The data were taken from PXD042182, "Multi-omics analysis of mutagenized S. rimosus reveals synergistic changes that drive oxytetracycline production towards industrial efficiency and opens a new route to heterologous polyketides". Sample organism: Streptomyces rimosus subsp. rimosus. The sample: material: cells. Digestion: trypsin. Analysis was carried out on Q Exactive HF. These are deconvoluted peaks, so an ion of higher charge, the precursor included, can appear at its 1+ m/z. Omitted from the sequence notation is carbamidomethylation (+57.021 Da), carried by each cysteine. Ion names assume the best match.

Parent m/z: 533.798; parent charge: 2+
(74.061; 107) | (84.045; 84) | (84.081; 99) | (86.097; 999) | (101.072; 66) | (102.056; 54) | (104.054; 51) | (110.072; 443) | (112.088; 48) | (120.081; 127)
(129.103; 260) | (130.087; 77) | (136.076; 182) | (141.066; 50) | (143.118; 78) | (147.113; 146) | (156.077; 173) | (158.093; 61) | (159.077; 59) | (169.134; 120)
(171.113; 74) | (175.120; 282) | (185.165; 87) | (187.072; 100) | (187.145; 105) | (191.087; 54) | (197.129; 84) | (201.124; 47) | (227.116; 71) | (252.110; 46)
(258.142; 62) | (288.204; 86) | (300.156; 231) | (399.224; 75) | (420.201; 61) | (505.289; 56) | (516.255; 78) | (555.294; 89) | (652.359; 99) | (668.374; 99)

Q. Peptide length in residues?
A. 11 residues long.

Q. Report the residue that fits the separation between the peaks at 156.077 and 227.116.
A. The residue matching the gap of 71.039 is alanine (A), residue mass 71.037.

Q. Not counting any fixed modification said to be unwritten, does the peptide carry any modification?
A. None.

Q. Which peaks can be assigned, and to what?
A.
156.077  y1 +H
227.116  y2 +A
555.294  y6
668.374  y7 +I
187.072  b2 +AD
300.156  b3 +L
399.224  b4 +V
159.077  a2
143.118  internal-IG-CO
171.113  internal-IG
201.124  internal-SL
86.097  immonium L/I
110.072  immonium H

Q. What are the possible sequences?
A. ADLVIGSLAAH
Assignment confidence: 0.99